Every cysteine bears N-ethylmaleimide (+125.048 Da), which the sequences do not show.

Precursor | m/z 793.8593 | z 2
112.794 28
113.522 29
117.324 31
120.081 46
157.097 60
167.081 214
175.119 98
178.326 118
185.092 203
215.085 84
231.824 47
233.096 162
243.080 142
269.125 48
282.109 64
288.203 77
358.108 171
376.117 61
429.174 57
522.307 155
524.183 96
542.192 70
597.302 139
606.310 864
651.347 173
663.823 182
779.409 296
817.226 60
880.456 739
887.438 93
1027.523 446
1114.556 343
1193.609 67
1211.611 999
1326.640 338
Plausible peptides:
#1 EMDPSFTQESFLR - high, 99%
Elemental formula: C69H103N17O24S | Monoisotopic mass: 1585.7083 Da | Precursor error: -2.7 ppm | Cleavages seen: 10 of 12 | Measured neutral mass: 1585.704 Da | Order not fixed by the main ion series: E1-M2, S10-F11
Assigned peaks: imm(F) = 120.081, internal PS-CO = 157.097, internal PS-H2O = 167.081, y1 = 175.119, internal PS = 185.092, a2 = 233.096, b2-H2O = 243.080, y2 = 288.203, b3-H2O = 358.108, b3 = 376.117, y4 = 522.307, b5-H2O = 542.192, y10-H2O++ = 597.302, y10++ = 606.310, y5 = 651.347, y11++ = 663.823, y6 = 779.409, y7 = 880.456, y8 = 1027.523, y9 = 1114.556, y10-H2O = 1193.609, y10 = 1211.611, y11 = 1326.640

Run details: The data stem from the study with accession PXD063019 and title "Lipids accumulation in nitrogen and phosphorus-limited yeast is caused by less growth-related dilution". Organisms in this study: Yarrowia lipolytica and Rhodotorula toruloides. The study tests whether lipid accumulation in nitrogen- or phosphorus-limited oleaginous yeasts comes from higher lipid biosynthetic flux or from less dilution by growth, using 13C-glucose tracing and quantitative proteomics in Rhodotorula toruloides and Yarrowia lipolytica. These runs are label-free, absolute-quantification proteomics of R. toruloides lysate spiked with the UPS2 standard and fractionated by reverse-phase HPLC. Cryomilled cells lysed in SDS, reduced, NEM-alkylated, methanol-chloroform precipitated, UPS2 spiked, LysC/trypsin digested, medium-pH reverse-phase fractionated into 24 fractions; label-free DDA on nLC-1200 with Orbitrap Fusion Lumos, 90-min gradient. Sample conditions: strain: IFO0880; material: cells; method: label-free data-dependent acquisition, Orbitrap Fusion Lumos. Proteolytic enzyme: trypsin. The data were collected using HCD fragmentation.